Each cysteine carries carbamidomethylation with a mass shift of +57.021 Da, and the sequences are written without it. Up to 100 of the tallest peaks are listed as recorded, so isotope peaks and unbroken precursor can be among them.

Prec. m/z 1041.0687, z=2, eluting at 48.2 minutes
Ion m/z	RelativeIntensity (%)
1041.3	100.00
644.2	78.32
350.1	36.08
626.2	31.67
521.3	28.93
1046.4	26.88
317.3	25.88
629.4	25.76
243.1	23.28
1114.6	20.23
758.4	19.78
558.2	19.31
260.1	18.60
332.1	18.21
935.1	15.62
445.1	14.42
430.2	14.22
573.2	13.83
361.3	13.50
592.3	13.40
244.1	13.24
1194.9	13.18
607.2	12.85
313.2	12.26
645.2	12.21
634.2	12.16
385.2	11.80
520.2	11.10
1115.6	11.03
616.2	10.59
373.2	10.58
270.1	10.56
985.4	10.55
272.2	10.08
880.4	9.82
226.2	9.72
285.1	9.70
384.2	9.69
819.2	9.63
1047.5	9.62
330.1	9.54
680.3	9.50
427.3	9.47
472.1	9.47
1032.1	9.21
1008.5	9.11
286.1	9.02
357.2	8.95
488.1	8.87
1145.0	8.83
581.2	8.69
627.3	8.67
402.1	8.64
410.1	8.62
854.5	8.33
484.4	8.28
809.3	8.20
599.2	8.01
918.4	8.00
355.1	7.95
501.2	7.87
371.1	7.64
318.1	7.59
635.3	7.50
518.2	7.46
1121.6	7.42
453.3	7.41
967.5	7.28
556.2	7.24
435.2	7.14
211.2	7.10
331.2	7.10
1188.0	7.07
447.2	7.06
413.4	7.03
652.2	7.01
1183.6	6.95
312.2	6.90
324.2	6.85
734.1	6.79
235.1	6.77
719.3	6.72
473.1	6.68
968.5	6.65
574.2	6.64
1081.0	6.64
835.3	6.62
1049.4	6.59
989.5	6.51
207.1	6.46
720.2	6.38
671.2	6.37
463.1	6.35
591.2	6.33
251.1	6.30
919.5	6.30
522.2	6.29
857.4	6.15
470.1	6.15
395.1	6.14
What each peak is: 260.1 y2, 317.3 y3, 430.2 y4, 501.2 y5, 558.2 y6, 629.4 y7, 758.4 y8, 857.4 y9, 1114.6 y11, 330.1 b4, 445.1 b5, 573.2 b6, 644.2 b7, 854.5 b9, 556.2 b6-NH3, 626.2 b7-H2O, 616.2 a7, 243.1 y2-NH3 or b3, 1032.1 precursor-H2O++, 574.2 b6 M+1, 645.2 b7 M+1, 1115.6 y11 M+1
Putative peptide: GNASDKAPLIEQVEAGAIGLK
Posterior probability: 99%
Calculated mass: 2080.1164 Da | Precursor error: +3.1 ppm | Measured neutral mass: 2080.123 Da | Residues the ladder does not order: G1-S4, P8-L9, E11-Q12, L20-K21

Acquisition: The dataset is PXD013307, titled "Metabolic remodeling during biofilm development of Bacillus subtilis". Source species: Bacillus subtilis subsp. subtilis NCIB 3610 = ATCC 6051 = DSM 10. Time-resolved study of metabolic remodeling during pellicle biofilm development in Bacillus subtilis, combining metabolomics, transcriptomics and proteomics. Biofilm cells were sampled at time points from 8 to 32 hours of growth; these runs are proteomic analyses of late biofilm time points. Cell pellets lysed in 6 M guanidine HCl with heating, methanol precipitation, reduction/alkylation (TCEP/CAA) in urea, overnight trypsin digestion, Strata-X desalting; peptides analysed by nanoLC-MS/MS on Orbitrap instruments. The sample: strain: NCIB 3610; material: pellicle biofilm cells; time: 32 h. Digested with trypsin. The spectra were recorded with HCD fragmentation. Expect fragment mass errors of up to 0.5 m/z.